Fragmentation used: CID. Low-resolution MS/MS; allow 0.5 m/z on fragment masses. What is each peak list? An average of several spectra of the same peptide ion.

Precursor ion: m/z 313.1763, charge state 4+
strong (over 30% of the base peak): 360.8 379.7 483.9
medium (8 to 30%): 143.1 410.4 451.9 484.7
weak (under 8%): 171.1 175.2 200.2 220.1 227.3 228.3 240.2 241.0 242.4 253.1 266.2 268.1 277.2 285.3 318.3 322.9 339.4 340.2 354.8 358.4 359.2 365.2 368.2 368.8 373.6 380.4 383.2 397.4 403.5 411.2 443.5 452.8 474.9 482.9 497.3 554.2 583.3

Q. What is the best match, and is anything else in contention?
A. LGLM[Oxidation]VHVTAHR
How sure: 99%

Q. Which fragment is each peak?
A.
383.2	y3+
583.3	y5+
360.8	y6++
410.4	y7++
483.9	y8++
379.7	y10+++
171.1	b2+
266.2	b3-H2O+
143.1	a2+

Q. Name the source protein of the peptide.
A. dCTP deaminase (dcd, P28248), residues 116 to 126.

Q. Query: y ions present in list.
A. y3, y5, y6, y7, y8 and y10.

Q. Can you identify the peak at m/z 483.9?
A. The ion y8++ gives the peak at m/z 483.9; it corresponds to the last 8 residues (MVHVTAHR), charge 2+.